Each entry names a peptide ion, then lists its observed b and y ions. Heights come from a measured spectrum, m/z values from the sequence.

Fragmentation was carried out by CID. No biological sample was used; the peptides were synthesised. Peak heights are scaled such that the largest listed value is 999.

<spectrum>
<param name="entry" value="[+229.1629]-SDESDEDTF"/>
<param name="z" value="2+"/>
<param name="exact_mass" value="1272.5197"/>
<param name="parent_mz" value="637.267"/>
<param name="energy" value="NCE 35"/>
<ions>
  <peak mz="267.134" intensity="333" label="y2"/>
  <peak mz="382.161" intensity="167" label="y3"/>
  <peak mz="432.229" intensity="83" label="b2"/>
  <peak mz="511.203" intensity="167" label="y4"/>
  <peak mz="561.272" intensity="250" label="b3"/>
  <peak mz="648.304" intensity="167" label="b4"/>
  <peak mz="713.262" intensity="167" label="y6"/>
  <peak mz="763.331" intensity="333" label="b5"/>
  <peak mz="892.373" intensity="583" label="b6"/>
  <peak mz="1007.400" intensity="999" label="b7"/>
  <peak mz="1108.448" intensity="832" label="b8"/>
</ions>
</spectrum>

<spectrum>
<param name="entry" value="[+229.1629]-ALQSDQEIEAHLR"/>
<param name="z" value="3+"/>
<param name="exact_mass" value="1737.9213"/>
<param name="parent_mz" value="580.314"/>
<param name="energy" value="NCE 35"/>
<ions>
  <peak mz="175.119" intensity="40" label="y1"/>
  <peak mz="213.135" intensity="30" label="y3(2+)"/>
  <peak mz="248.653" intensity="50" label="y4(2+)"/>
  <peak mz="288.203" intensity="130" label="y2"/>
  <peak mz="301.207" intensity="70" label="b1"/>
  <peak mz="313.174" intensity="60" label="y5(2+)"/>
  <peak mz="369.716" intensity="200" label="y6(2+)"/>
  <peak mz="414.291" intensity="270" label="b2"/>
  <peak mz="425.262" intensity="380" label="y3"/>
  <peak mz="434.238" intensity="40" label="y7(2+)"/>
  <peak mz="496.299" intensity="509" label="y4"/>
  <peak mz="498.267" intensity="160" label="y8(2+)"/>
  <peak mz="542.350" intensity="509" label="b3"/>
  <peak mz="555.781" intensity="50" label="y9(2+)"/>
  <peak mz="599.297" intensity="30" label="y10(2+)"/>
  <peak mz="625.342" intensity="999" label="y5"/>
  <peak mz="629.382" intensity="240" label="b4"/>
  <peak mz="663.326" intensity="20" label="y11(2+)"/>
  <peak mz="719.868" intensity="20" label="y12(2+)"/>
  <peak mz="726.370" intensity="210" label="b11(2+)"/>
  <peak mz="738.426" intensity="629" label="y6"/>
  <peak mz="744.409" intensity="579" label="b5"/>
  <peak mz="782.912" intensity="160" label="b12(2+)"/>
  <peak mz="867.468" intensity="270" label="y7"/>
  <peak mz="872.468" intensity="180" label="b6"/>
  <peak mz="995.527" intensity="50" label="y8"/>
  <peak mz="1001.510" intensity="390" label="b7"/>
  <peak mz="1114.594" intensity="40" label="b8"/>
  <peak mz="1197.586" intensity="10" label="y10"/>
  <peak mz="1243.637" intensity="20" label="b9"/>
  <peak mz="1314.674" intensity="30" label="b10"/>
</ions>
</spectrum>

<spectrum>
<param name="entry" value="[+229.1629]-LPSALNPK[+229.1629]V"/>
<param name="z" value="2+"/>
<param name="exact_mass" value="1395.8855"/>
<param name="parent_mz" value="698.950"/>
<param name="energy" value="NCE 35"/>
<ions>
  <peak mz="343.254" intensity="829" label="b1"/>
  <peak mz="440.307" intensity="20" label="b2"/>
  <peak mz="475.344" intensity="50" label="y2"/>
  <peak mz="527.827" intensity="120" label="y8(2+)"/>
  <peak mz="572.397" intensity="799" label="y3"/>
  <peak mz="598.376" intensity="160" label="b4"/>
  <peak mz="640.411" intensity="190" label="b8(2+)"/>
  <peak mz="686.440" intensity="150" label="y4"/>
  <peak mz="711.460" intensity="170" label="b5"/>
  <peak mz="799.524" intensity="150" label="y5"/>
  <peak mz="825.503" intensity="390" label="b6"/>
  <peak mz="870.561" intensity="80" label="y6"/>
  <peak mz="922.556" intensity="10" label="b7"/>
  <peak mz="957.593" intensity="70" label="y7"/>
  <peak mz="1054.646" intensity="999" label="y8"/>
</ions>
</spectrum>

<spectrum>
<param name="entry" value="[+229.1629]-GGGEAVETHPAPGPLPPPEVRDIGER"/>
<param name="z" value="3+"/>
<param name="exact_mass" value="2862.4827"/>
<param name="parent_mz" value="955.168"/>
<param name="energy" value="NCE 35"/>
<ions>
  <peak mz="287.192" intensity="12" label="b1"/>
  <peak mz="344.213" intensity="23" label="b2"/>
  <peak mz="361.183" intensity="35" label="y3"/>
  <peak mz="373.201" intensity="23" label="y6(2+)"/>
  <peak mz="401.235" intensity="23" label="b3"/>
  <peak mz="422.735" intensity="58" label="y7(2+)"/>
  <peak mz="474.267" intensity="674" label="y4"/>
  <peak mz="487.257" intensity="23" label="y8(2+)"/>
  <peak mz="530.277" intensity="197" label="b4"/>
  <peak mz="534.270" intensity="209" label="b9(2+)"/>
  <peak mz="535.783" intensity="23" label="y9(2+)"/>
  <peak mz="582.796" intensity="70" label="b10(2+)"/>
  <peak mz="584.309" intensity="46" label="y10(2+)"/>
  <peak mz="589.294" intensity="81" label="y5"/>
  <peak mz="601.314" intensity="186" label="b5"/>
  <peak mz="618.315" intensity="383" label="b11(2+)"/>
  <peak mz="632.836" intensity="256" label="y11(2+)"/>
  <peak mz="666.841" intensity="35" label="b12(2+)"/>
  <peak mz="689.378" intensity="23" label="y12(2+)"/>
  <peak mz="695.352" intensity="81" label="b13(2+)"/>
  <peak mz="700.383" intensity="221" label="b6"/>
  <peak mz="737.904" intensity="81" label="y13(2+)"/>
  <peak mz="743.878" intensity="46" label="b14(2+)"/>
  <peak mz="745.395" intensity="12" label="y6"/>
  <peak mz="766.415" intensity="46" label="y14(2+)"/>
  <peak mz="800.420" intensity="372" label="b15(2+)"/>
  <peak mz="814.941" intensity="616" label="y15(2+)"/>
  <peak mz="829.425" intensity="500" label="b7"/>
  <peak mz="844.464" intensity="267" label="y7"/>
  <peak mz="848.946" intensity="151" label="b16(2+)"/>
  <peak mz="850.460" intensity="81" label="y16(2+)"/>
  <peak mz="897.473" intensity="221" label="b17(2+)"/>
  <peak mz="898.986" intensity="627" label="y17(2+)"/>
  <peak mz="930.473" intensity="581" label="b8"/>
  <peak mz="967.516" intensity="58" label="y18(2+)"/>
  <peak mz="1010.521" intensity="337" label="b19(2+)"/>
  <peak mz="1018.040" intensity="709" label="y19(2+)"/>
  <peak mz="1060.055" intensity="58" label="b20(2+)"/>
  <peak mz="1067.532" intensity="511" label="b9"/>
  <peak mz="1070.559" intensity="35" label="y9"/>
  <peak mz="1082.561" intensity="105" label="y20(2+)"/>
  <peak mz="1132.095" intensity="93" label="y21(2+)"/>
  <peak mz="1138.105" intensity="93" label="b21(2+)"/>
  <peak mz="1164.585" intensity="23" label="b10"/>
  <peak mz="1167.612" intensity="360" label="y10"/>
  <peak mz="1195.619" intensity="999" label="b22(2+)"/>
  <peak mz="1232.135" intensity="58" label="y23(2+)"/>
  <peak mz="1235.622" intensity="325" label="b11"/>
  <peak mz="1252.161" intensity="46" label="b23(2+)"/>
  <peak mz="1260.646" intensity="58" label="y24(2+)"/>
  <peak mz="1264.664" intensity="174" label="y11"/>
  <peak mz="1280.672" intensity="58" label="b24(2+)"/>
  <peak mz="1289.156" intensity="70" label="y25(2+)"/>
  <peak mz="1345.193" intensity="488" label="b25(2+)"/>
  <peak mz="1389.696" intensity="46" label="b13"/>
  <peak mz="1474.801" intensity="35" label="y13"/>
  <peak mz="1486.749" intensity="12" label="b14"/>
  <peak mz="1531.823" intensity="35" label="y14"/>
  <peak mz="1599.833" intensity="221" label="b15"/>
  <peak mz="1628.875" intensity="163" label="y15"/>
  <peak mz="1796.965" intensity="35" label="y17"/>
</ions>
</spectrum>

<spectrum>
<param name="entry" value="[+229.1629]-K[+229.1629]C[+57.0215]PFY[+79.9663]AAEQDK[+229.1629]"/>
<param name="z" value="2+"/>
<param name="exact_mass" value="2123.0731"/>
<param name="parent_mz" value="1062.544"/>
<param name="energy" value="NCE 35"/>
<ions>
  <peak mz="376.276" intensity="909" label="y1"/>
  <peak mz="491.303" intensity="100" label="y2"/>
  <peak mz="587.428" intensity="929" label="b1"/>
  <peak mz="617.808" intensity="50" label="b5(2+)"/>
  <peak mz="619.361" intensity="350" label="y3"/>
  <peak mz="640.792" intensity="20" label="y8(2+)"/>
  <peak mz="688.846" intensity="20" label="b7(2+)"/>
  <peak mz="689.318" intensity="20" label="y9(2+)"/>
  <peak mz="747.459" intensity="569" label="b2"/>
  <peak mz="748.404" intensity="280" label="y4"/>
  <peak mz="753.367" intensity="50" label="b8(2+)"/>
  <peak mz="769.333" intensity="20" label="y10(2+)"/>
  <peak mz="817.396" intensity="70" label="b9(2+)"/>
  <peak mz="819.441" intensity="190" label="y5"/>
  <peak mz="844.512" intensity="20" label="b3"/>
  <peak mz="874.910" intensity="400" label="b10(2+)"/>
  <peak mz="890.478" intensity="320" label="y6"/>
  <peak mz="991.580" intensity="310" label="b4"/>
  <peak mz="1133.508" intensity="90" label="y7"/>
  <peak mz="1234.610" intensity="180" label="b5"/>
  <peak mz="1280.576" intensity="110" label="y8"/>
  <peak mz="1305.647" intensity="110" label="b6"/>
  <peak mz="1376.684" intensity="140" label="b7"/>
  <peak mz="1377.629" intensity="859" label="y9"/>
  <peak mz="1505.726" intensity="340" label="b8"/>
  <peak mz="1537.660" intensity="340" label="y10"/>
  <peak mz="1633.785" intensity="150" label="b9"/>
  <peak mz="1748.812" intensity="999" label="b10"/>
</ions>
</spectrum>

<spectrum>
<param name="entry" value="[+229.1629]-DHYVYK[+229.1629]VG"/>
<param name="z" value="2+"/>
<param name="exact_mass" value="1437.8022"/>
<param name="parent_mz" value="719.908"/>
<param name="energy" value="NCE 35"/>
<ions>
  <peak mz="345.197" intensity="430" label="b1"/>
  <peak mz="454.229" intensity="90" label="b5(2+)"/>
  <peak mz="482.256" intensity="210" label="b2"/>
  <peak mz="532.366" intensity="180" label="y3"/>
  <peak mz="547.813" intensity="30" label="y7(2+)"/>
  <peak mz="632.858" intensity="999" label="b6(2+)"/>
  <peak mz="645.319" intensity="340" label="b3"/>
  <peak mz="682.392" intensity="829" label="b7(2+)"/>
  <peak mz="695.429" intensity="390" label="y4"/>
  <peak mz="744.388" intensity="240" label="b4"/>
  <peak mz="794.497" intensity="350" label="y5"/>
  <peak mz="907.451" intensity="120" label="b5"/>
  <peak mz="957.561" intensity="280" label="y6"/>
  <peak mz="1094.620" intensity="420" label="y7"/>
  <peak mz="1264.709" intensity="30" label="b6"/>
</ions>
</spectrum>

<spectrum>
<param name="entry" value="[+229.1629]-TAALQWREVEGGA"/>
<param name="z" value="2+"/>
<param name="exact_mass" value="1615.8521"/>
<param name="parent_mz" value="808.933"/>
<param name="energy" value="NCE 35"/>
<ions>
  <peak mz="331.218" intensity="80" label="b1"/>
  <peak mz="402.255" intensity="100" label="b2"/>
  <peak mz="473.292" intensity="180" label="b3"/>
  <peak mz="528.811" intensity="110" label="b7(2+)"/>
  <peak mz="572.791" intensity="10" label="y10(2+)"/>
  <peak mz="586.376" intensity="160" label="b4"/>
  <peak mz="593.333" intensity="170" label="b8(2+)"/>
  <peak mz="642.867" intensity="180" label="b9(2+)"/>
  <peak mz="707.388" intensity="999" label="b10(2+)"/>
  <peak mz="714.435" intensity="310" label="b5"/>
  <peak mz="717.353" intensity="80" label="y7"/>
  <peak mz="735.899" intensity="190" label="b11(2+)"/>
  <peak mz="764.409" intensity="240" label="b12(2+)"/>
  <peak mz="900.514" intensity="90" label="b6"/>
  <peak mz="903.432" intensity="150" label="y8"/>
  <peak mz="1031.490" intensity="120" label="y9"/>
  <peak mz="1056.615" intensity="20" label="b7"/>
  <peak mz="1144.575" intensity="140" label="y10"/>
  <peak mz="1185.658" intensity="20" label="b8"/>
  <peak mz="1215.612" intensity="130" label="y11"/>
  <peak mz="1284.726" intensity="20" label="b9"/>
  <peak mz="1286.649" intensity="160" label="y12"/>
  <peak mz="1413.769" intensity="10" label="b10"/>
</ions>
</spectrum>

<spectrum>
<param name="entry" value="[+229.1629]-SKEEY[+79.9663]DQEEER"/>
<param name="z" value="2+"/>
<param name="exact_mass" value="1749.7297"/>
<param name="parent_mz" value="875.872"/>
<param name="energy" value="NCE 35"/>
<ions>
  <peak mz="304.162" intensity="180" label="y2"/>
  <peak mz="317.202" intensity="90" label="b1"/>
  <peak mz="433.204" intensity="150" label="y3"/>
  <peak mz="445.297" intensity="270" label="b2"/>
  <peak mz="531.223" intensity="50" label="b6(2+)"/>
  <peak mz="562.247" intensity="40" label="y4"/>
  <peak mz="574.340" intensity="150" label="b3"/>
  <peak mz="589.206" intensity="60" label="y8(2+)"/>
  <peak mz="653.727" intensity="60" label="y9(2+)"/>
  <peak mz="659.774" intensity="50" label="b8(2+)"/>
  <peak mz="690.305" intensity="769" label="y5"/>
  <peak mz="703.382" intensity="200" label="b4"/>
  <peak mz="717.775" intensity="70" label="y10(2+)"/>
  <peak mz="788.816" intensity="220" label="b10(2+)"/>
  <peak mz="805.332" intensity="190" label="y6"/>
  <peak mz="946.412" intensity="80" label="b5"/>
  <peak mz="1048.362" intensity="120" label="y7"/>
  <peak mz="1061.439" intensity="999" label="b6"/>
  <peak mz="1177.405" intensity="110" label="y8"/>
  <peak mz="1189.498" intensity="30" label="b7"/>
  <peak mz="1306.447" intensity="30" label="y9"/>
  <peak mz="1318.540" intensity="190" label="b8"/>
  <peak mz="1434.542" intensity="60" label="y10"/>
  <peak mz="1447.583" intensity="190" label="b9"/>
  <peak mz="1576.625" intensity="190" label="b10"/>
</ions>
</spectrum>